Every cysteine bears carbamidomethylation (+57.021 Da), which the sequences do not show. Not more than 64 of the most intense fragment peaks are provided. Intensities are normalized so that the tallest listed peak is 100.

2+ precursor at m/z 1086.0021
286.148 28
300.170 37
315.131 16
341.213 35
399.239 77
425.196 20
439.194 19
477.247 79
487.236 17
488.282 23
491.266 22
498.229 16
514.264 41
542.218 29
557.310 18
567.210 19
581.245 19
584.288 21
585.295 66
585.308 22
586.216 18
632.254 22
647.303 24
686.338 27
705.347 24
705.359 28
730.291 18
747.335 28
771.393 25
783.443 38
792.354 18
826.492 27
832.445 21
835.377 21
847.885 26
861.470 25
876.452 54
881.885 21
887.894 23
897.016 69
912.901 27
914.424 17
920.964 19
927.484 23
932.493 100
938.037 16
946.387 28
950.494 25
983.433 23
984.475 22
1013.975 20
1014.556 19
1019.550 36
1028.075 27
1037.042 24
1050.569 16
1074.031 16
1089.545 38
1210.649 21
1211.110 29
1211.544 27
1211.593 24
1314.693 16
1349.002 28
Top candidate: LWVDACSEMFGGLDICAVK (90%)
Modifications: only the fixed ones
Molecular formula: C95H147N23O29S3
Theoretical neutral mass: 2169.9897 Da
Explained intensity: 22%
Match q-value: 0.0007
Source protein: Synapsin-2 (Syn2, Q63537)
Protein positions: 356-374
Protein's organism: Rattus norvegicus
Neutral mass: 2169.990 Da
Assigned peaks:
286.148 28 unassigned
300.170 37 b2
315.131 16 unassigned
341.213 35 unassigned
399.239 77 b3
425.196 20 unassigned
439.194 19 unassigned
477.247 79 y4
487.236 17 unassigned
488.282 23 unassigned
491.266 22 unassigned
498.229 16 unassigned
514.264 41 b4
542.218 29 unassigned
557.310 18 a5
567.210 19 unassigned
581.245 19 unassigned
584.288 21 unassigned
585.295 66 unassigned
585.308 22 b5
586.216 18 unassigned
632.254 22 unassigned
647.303 24 unassigned
686.338 27 unassigned
705.347 24 unassigned
705.359 28 y6
730.291 18 unassigned
747.335 28 unassigned
771.393 25 unassigned
783.443 38 unassigned
792.354 18 unassigned
826.492 27 unassigned
832.445 21 unassigned
835.377 21 unassigned
847.885 26 unassigned
861.470 25 unassigned
876.452 54 unassigned
881.885 21 unassigned
887.894 23 unassigned
897.016 69 unassigned
912.901 27 unassigned
914.424 17 unassigned
920.964 19 unassigned
927.484 23 unassigned
932.493 100 y9
938.037 16 unassigned
946.387 28 unassigned
950.494 25 unassigned
983.433 23 unassigned
984.475 22 unassigned
1013.975 20 unassigned
1014.556 19 unassigned
1019.550 36 unassigned
1028.075 27 unassigned
1037.042 24 unassigned
1050.569 16 unassigned
1074.031 16 unassigned
1089.545 38 unassigned
1210.649 21 unassigned
1211.110 29 unassigned
1211.544 27 unassigned
1211.593 24 unassigned
1314.693 16 unassigned
1349.002 28 unassigned

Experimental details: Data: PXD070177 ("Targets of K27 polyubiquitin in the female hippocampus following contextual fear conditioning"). The biological material was derived from Rattus norvegicus. Sample details: strain: Sprague-Dawley; material: dorsal hippocampus CA1; extract: K27 polyubiquitin immunoprecipitation; sex: female. Digestion enzyme: trypsin. MS used: Bruker Daltonics timsTOF series.